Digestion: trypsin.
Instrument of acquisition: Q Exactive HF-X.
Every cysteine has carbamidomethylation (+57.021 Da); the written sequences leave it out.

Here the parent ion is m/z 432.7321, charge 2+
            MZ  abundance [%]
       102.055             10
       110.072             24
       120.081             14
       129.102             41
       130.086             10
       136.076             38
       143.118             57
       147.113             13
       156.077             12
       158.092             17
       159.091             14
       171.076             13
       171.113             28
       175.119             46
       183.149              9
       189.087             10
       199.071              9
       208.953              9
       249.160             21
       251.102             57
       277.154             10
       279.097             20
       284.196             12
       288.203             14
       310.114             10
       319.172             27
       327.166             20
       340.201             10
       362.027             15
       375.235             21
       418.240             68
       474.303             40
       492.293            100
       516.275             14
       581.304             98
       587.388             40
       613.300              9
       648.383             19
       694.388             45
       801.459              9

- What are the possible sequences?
  ESGVGFLR, probability 0.98

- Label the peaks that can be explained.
  a1 102.055, F immonium 120.081, y1-17 158.092, y1 175.119, a2 189.087, b2-18 199.071, y2 288.203, y3-17 418.240, y4 492.293, y6 648.383

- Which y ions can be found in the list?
  y1, y2, y4 and y6.

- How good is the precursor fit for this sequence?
  We calculate m/z 432.7323, so the error is -0.5 ppm.

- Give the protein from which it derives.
  ESX-1 secretion system protein EccCa1 (eccCa1, P9WNB3, Mycobacterium tuberculosis), residues 680 to 687.

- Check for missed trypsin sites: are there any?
  There are none.